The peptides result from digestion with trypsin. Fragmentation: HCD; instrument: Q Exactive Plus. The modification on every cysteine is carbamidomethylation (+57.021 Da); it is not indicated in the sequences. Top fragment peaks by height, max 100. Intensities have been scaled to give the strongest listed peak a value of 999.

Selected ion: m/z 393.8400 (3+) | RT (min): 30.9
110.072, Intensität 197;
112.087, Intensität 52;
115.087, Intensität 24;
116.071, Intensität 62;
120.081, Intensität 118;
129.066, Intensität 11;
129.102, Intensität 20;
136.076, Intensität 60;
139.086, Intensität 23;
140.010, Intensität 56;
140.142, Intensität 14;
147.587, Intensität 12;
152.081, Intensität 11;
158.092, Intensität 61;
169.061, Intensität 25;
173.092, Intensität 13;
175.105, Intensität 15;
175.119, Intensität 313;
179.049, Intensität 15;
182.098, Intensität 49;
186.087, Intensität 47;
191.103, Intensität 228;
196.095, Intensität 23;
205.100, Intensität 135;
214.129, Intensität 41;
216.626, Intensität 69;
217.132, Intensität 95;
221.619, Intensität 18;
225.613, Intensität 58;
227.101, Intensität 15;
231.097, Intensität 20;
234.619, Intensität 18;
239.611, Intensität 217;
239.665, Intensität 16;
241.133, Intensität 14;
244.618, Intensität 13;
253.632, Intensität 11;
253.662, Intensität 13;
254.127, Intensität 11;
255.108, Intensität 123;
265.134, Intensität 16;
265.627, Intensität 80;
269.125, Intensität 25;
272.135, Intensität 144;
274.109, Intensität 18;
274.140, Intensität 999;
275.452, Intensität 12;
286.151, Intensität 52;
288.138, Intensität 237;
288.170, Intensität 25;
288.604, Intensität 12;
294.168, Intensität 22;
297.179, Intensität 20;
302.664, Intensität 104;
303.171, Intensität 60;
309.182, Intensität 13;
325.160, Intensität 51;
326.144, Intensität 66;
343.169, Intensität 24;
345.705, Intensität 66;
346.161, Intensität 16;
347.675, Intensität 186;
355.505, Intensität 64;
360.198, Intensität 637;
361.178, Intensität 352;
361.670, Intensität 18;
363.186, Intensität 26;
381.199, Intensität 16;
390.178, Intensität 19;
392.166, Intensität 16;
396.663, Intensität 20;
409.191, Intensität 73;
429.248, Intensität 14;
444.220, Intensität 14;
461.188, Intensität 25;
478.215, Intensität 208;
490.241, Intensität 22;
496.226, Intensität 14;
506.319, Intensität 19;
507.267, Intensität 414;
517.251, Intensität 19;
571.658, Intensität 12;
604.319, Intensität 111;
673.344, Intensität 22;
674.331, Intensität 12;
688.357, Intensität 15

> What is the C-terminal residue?
It is arginine (R).

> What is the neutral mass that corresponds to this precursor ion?
Using (m/z − 1.00728) × 3, the mass is 1178.498 Da.

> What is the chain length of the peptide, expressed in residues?
Length: 9 residues.

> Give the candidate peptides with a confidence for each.
DRHS[+79.9663]PFGQR
Certainty: near certain, 99%

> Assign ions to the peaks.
[(110.072, "imm. H"), (112.087, "imm. R-NH3"), (120.081, "imm. F"), (158.092, "y1-NH3"), (175.119, "y1"), (186.087, "internal GQ"), (196.095, "b3-H2O++"), (205.100, "b3++"), (239.611, "b4-H3PO4++"), (254.127, "b2-H2O"), (255.108, "b2-NH3"), (272.135, "b2"), (286.151, "y2-NH3"), (288.138, "b5-H3PO4++"), (294.168, "internal RH"), (302.664, "y5++"), (343.169, "y3-NH3"), (360.198, "y3"), (361.178, "prec-H3PO4+++"), (361.670, "b6-H3PO4++"), (381.199, "a3"), (390.178, "b7-H3PO4++"), (392.166, "b3-NH3"), (409.191, "b3"), (478.215, "b4-H3PO4"), (490.241, "y4-NH3"), (507.267, "y4"), (604.319, "y5"), (673.344, "y6-H3PO4")]

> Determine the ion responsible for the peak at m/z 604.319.
The identity of the m/z 604.319 peak is y5: the last 5 residues (PFGQR), charge 1+.

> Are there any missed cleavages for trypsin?
Yes: after R2 (1 in all).

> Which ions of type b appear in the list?
b2 and b3.

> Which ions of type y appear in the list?
y1, y3, y4 and y5.